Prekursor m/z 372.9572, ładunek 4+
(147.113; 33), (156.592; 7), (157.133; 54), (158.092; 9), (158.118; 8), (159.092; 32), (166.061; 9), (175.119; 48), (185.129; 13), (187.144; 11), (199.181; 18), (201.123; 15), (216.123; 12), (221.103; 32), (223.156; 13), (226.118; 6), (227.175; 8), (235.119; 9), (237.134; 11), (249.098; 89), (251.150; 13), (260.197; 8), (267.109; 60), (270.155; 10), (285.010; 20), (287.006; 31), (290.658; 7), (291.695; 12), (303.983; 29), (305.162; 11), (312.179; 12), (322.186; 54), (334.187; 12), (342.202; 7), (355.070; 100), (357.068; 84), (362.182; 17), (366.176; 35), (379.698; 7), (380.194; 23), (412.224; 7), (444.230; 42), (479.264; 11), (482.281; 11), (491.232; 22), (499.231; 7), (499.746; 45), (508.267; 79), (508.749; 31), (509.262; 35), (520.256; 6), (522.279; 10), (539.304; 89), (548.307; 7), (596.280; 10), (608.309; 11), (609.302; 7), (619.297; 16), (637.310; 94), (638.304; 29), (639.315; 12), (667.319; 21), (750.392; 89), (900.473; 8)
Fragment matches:
* 175.119 = y1
* 312.179 = y2
* 156.592 = y2^2
* 482.281 = y4
* 539.304 = y5
* 270.155 = y5^2
* 900.473 = y8
* 185.129 = b2
* 158.092 = y1-NH3
* 522.279 = y5-NH3
* 157.133 = a2
Proposed peptides:
1) ALAPHVDFVGGLHR, probable
Modifications: none | Chemical formula: C68H105N21O17 | Precursor mass error: -0.0 ppm | Backbone bonds with an ion: 6 of 13 | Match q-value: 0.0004 | Measured neutral mass: 1487.800 Da
Likely also present: VEHIEWFR, 3+, precursor 372.53. Ions: y2 322.186, b3 366.176, b4 479.264, y3 508.267, y4 637.310, y5 750.392

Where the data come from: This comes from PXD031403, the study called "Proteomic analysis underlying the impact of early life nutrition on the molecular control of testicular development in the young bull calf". This sample is of Bos taurus origin. Sample conditions: material: testes parenchyma. Peptides were generated by digestion with trypsin. These are HCD spectra acquired on Q Exactive.